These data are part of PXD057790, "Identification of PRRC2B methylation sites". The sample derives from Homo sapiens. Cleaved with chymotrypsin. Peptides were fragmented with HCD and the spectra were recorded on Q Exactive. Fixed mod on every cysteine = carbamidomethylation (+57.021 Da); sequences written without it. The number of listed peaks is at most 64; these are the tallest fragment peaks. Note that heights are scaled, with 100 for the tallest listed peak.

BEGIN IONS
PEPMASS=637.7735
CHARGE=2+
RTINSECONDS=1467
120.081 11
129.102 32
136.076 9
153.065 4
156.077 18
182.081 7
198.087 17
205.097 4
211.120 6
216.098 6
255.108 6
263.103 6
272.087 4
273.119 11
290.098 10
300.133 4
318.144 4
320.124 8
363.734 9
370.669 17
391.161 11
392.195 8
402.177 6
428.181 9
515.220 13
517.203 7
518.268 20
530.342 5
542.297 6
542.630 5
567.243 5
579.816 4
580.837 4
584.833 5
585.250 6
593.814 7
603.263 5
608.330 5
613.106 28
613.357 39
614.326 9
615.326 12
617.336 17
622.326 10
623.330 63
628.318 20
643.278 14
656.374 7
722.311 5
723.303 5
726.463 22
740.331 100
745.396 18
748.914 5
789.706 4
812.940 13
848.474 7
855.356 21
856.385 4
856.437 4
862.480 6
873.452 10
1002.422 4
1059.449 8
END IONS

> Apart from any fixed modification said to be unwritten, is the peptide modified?
None.

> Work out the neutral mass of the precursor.
The expression (m/z − 1.00728) × 2 evaluates to 1273.532 Da.

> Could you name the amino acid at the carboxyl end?
H = histidine.

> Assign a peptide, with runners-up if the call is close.
GSAGFDPGASGSQH - confident

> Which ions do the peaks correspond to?
immonium F 120.081; y1 156.077; b3-H2O 198.087; b3 216.098; b4-H2O 255.108; b4 273.119; int. GFD 320.124; y8²⁺ 370.669; int. AGFD 391.161; b5-H2O 402.177; y5 515.220; b6-H2O 517.203; y7 643.278; y8-NH3 723.303; y8 740.331; y9 855.356; y10 1002.422; y11 1059.449

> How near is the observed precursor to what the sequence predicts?
Theory gives m/z 637.7734; the error is then +0.1 ppm.